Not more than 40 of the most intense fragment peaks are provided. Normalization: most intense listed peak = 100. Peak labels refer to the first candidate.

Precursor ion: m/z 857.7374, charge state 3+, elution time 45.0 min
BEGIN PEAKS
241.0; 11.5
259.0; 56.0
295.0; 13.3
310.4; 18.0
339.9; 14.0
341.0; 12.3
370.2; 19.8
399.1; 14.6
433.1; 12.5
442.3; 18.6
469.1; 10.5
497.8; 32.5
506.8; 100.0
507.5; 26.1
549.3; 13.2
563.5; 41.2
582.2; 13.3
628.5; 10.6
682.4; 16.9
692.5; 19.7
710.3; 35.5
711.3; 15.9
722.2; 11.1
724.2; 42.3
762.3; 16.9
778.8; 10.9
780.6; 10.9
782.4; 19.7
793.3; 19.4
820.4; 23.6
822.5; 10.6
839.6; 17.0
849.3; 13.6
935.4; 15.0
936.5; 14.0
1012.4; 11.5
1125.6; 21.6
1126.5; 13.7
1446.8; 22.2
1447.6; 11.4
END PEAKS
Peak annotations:
259.0	y5^2
820.4	y8
935.4	y9
582.2	y11^2
1446.8	y14
724.2	y14^2
780.6	y15^2
310.4	b5^2
782.4	b6
442.3	b7^2
1012.4	b8
506.8	b8^2
1125.6	b9
563.5	b9^2
762.3	b13^2
370.2	y4-H2O
497.8	b8-H2O^2
1126.5	b9 M+1
1447.6	y14 M+1
Interpretation: RVPEHYTELPADDLDSTDEAAAR (0.90)
Formula: C108H167N31O42 | Monoisotopic mass: 2570.1885 Da | Precursor mass error: +0.7 ppm

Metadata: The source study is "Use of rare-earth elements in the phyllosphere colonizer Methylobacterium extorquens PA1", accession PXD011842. The biological source of the sample is Methylorubrum extorquens PA1. Sample details: strain: PA1; material: bacterial cells. Proteins were proteolysed with trypsin. The fragmentation method was HCD, and the measurements were made on Orbitrap Fusion. Fragments were measured at unit resolution, so match them within 0.5 m/z.